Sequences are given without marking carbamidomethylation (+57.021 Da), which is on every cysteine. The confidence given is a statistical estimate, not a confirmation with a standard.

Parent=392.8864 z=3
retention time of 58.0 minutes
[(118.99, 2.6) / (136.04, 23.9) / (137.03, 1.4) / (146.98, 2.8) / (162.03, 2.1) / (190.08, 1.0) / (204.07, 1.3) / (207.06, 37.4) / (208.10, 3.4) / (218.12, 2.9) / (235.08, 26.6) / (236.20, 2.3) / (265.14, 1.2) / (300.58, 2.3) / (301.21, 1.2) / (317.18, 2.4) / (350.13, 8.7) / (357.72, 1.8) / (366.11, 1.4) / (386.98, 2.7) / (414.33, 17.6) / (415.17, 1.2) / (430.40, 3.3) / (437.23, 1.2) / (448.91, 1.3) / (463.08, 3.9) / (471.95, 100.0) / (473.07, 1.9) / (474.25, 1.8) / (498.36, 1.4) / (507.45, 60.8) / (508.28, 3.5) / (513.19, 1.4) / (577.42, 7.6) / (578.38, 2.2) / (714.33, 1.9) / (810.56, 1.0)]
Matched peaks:
- 146.98: y1
- 317.18: y3
- 430.40: y4
- 577.42: y5
- 414.33: y7(2+)
- 471.95: y8(2+)
- 507.45: y9(2+)
- 235.08: b2
- 350.13: b3
- 300.58: b5(2+)
- 207.06: a2
- 386.98: parent-18(3+)
- 136.04: Y immonium
- 578.38: y5 iso1
Best candidate: YAN(+0.98)LHFLIGK (near certain)
Modified residues: deamidation on N3
Elemental formula: C57H85N13O14
Precursor error: +2.9 ppm
Explained intensity: 87%
Backbone bonds with an ion: 7 of 9
Protein match: Large ribosomal subunit protein uL1 (rplA, U1GDZ8)
Precursor neutral mass: 1175.637 Da
Stretches of unproven order: L4-H5, I8-G9

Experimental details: The analysed material came from Cutibacterium granulosum DSM 20700. Peptides were generated by digestion with trypsin. Instrument: Orbitrap Fusion Lumos; fragmentation: CID. Expect fragment mass errors of up to 0.5 m/z.